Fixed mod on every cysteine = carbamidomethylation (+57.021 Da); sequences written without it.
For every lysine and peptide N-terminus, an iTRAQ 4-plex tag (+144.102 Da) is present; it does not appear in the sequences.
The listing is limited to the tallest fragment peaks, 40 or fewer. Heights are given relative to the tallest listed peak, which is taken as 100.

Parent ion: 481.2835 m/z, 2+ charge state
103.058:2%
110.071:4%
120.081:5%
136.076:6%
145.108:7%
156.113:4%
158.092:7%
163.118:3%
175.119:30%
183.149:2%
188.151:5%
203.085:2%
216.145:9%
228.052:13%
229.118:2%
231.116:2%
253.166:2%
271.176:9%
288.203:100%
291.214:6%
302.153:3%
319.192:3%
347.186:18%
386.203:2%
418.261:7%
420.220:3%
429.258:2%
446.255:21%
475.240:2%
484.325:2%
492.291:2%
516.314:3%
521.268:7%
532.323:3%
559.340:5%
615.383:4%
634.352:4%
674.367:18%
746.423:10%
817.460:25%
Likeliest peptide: AMVLDLR, 99%
Modifications: only the fixed ones; Calculated mass: 960.5548 Da; Precursor mass error: -2.5 ppm; Matched intensity: 72%; Bonds covered: 6 of 6; Protein: Proteasome activator complex subunit 2 (Psme2, P97372); Residues: 204-210; Precursor neutral mass: 960.552 Da; Order not shown by the fragments: none
What each peak is:
103.058:2% = ?
110.071:4% = ?
120.081:5% = ?
136.076:6% = ?
145.108:7% = intact tag
156.113:4% = ?
158.092:7% = y1-NH3
163.118:3% = ?
175.119:30% = y1
183.149:2% = ?
188.151:5% = a1
203.085:2% = ?
216.145:9% = b1
228.052:13% = ?
229.118:2% = int(LD)
231.116:2% = int(MV)
253.166:2% = ?
271.176:9% = y2-NH3
288.203:100% = y2
291.214:6% = ?
302.153:3% = ?
319.192:3% = a2
347.186:18% = b2
386.203:2% = y3-NH3
418.261:7% = a3
420.220:3% = ?
429.258:2% = ?
446.255:21% = b3
475.240:2% = ?
484.325:2% = ?
492.291:2% = ?
516.314:3% = y4
521.268:7% = ?
532.323:3% = ?
559.340:5% = b4
615.383:4% = y5
634.352:4% = ?
674.367:18% = b5
746.423:10% = y6
817.460:25% = ?

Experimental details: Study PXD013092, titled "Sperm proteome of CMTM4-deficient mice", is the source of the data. The sample was sourced from Mus musculus. The sample: material: sperm; itraq mix: Cmtm4 knockout and wild type. The peptides result from digestion with trypsin. Instrument | Q Exactive.